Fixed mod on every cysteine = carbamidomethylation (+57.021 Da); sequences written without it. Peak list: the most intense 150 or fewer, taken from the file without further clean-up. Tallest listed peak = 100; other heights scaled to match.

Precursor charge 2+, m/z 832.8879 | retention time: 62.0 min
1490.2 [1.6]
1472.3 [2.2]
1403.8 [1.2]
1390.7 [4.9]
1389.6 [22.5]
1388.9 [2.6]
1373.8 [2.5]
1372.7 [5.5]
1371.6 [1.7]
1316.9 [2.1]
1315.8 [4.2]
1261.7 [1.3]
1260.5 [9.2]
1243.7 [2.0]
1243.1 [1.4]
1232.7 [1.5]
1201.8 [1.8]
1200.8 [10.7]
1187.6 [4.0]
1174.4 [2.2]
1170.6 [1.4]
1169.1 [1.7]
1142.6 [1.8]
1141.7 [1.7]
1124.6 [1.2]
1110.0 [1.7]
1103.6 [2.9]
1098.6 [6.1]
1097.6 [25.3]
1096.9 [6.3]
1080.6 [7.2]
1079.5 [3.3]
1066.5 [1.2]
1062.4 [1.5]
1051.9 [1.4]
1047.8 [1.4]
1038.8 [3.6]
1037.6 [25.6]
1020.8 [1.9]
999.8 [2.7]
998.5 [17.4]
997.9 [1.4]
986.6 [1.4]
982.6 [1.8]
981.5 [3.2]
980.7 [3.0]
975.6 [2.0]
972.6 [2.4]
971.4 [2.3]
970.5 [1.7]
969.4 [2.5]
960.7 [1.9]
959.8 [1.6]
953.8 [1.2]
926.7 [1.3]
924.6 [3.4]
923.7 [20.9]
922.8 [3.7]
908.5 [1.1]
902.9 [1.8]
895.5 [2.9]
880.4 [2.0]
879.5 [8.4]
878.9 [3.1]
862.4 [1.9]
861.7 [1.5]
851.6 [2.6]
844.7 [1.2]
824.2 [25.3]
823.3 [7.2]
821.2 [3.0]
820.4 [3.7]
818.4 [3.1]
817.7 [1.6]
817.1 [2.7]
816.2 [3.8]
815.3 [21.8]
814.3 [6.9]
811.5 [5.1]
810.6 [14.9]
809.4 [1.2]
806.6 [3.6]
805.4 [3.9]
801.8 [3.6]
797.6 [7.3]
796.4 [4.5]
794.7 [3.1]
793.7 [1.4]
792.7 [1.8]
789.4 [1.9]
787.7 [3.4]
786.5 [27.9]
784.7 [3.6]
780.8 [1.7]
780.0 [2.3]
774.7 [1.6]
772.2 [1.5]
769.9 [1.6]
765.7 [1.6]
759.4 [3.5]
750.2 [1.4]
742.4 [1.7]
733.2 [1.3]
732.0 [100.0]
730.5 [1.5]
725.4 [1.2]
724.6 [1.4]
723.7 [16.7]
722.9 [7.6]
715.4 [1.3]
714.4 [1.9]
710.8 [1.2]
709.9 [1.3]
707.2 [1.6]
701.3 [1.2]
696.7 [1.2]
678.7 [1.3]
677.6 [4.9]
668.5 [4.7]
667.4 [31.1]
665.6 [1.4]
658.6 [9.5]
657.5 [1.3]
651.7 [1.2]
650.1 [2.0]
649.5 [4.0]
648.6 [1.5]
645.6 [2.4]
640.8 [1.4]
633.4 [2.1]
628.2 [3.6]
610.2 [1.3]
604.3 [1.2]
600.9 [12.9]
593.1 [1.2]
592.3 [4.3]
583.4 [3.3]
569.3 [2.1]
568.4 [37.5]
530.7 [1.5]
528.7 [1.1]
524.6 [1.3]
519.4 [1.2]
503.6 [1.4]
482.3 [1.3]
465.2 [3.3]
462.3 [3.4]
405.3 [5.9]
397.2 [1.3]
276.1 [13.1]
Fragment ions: b4 = 465.2; y9^2 = 600.9; y10^2 = 658.6; y11^2 = 732.0; y6 = 786.5; y6 13C = 787.7; precursor-18^2 = 824.2; b7 = 879.5; b7 13C = 880.4; y7 = 923.7; y7 13C = 924.6; y8 = 1037.6; y8 13C = 1038.8; y9 = 1200.8; y9 13C = 1201.8; y10 = 1315.8; y10 13C = 1316.9
Hits:
1. SDFDYNHLVYETR[+6.0201] | 0.99
Modifications: a heavy SILAC label on R13; Intensity explained: 34%; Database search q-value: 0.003; From protein: Elongator complex protein 1 (IKI3, Q06706); Protein positions: 581-593; Species: Saccharomyces cerevisiae; Neutral mass: 1663.761 Da

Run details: The sample comes from Saccharomyces cerevisiae. The sample: run type: fraction series; material: daughter cells; time: one synchronized cell cycle from virgin G1 cells; fraction: 3. Digestion enzyme: trypsin. Mass spectrometer: LTQ Orbitrap. Fragment m/z values are accurate only to about 0.5.